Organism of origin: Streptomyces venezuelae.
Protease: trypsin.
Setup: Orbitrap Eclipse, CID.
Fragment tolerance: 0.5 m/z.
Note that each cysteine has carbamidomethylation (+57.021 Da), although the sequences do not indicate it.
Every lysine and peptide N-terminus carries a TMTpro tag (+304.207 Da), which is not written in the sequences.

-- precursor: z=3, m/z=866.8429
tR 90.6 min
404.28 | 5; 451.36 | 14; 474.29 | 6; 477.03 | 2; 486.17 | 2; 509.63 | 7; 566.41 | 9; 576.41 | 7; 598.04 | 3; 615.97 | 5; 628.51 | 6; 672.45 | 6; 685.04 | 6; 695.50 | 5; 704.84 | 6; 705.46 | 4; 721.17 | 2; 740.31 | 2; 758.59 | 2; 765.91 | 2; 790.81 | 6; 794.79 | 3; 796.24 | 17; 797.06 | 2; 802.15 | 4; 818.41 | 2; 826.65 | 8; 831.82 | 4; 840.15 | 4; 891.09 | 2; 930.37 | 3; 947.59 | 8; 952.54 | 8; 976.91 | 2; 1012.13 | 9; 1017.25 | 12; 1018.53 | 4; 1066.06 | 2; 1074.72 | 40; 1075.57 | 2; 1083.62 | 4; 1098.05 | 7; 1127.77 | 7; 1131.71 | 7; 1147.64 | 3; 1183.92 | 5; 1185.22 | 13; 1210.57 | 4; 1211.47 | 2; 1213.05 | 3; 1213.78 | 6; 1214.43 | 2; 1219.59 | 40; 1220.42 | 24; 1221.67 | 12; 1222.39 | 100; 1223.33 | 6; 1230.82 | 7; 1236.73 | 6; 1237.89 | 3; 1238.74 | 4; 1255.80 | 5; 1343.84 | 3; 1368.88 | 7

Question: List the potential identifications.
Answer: VGDEIEALVLQKEDK - very strong, 99%

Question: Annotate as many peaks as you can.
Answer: 451.36 [y1] | 566.41 [y2] | 695.50 [y3] | 1127.77 [y4] | 1255.80 [y5] | 1368.88 [y6] | 685.04 [y6(2+)] | 826.65 [y9(2+)] | 891.09 [y10(2+)] | 1012.13 [y12(2+)] | 404.28 [b1] | 576.41 [b3] | 705.46 [b4] | 947.59 [b6] | 1018.53 [b7] | 1131.71 [b8] | 1230.82 [b9] | 615.97 [b9(2+)] | 1343.84 [b10] | 672.45 [b10(2+)] | 1017.25 [b13(2+)] | 1074.72 [b14(2+)]

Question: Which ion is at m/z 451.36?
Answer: m/z 451.36 is due to y1, that is, the last residue (K), charge 1+.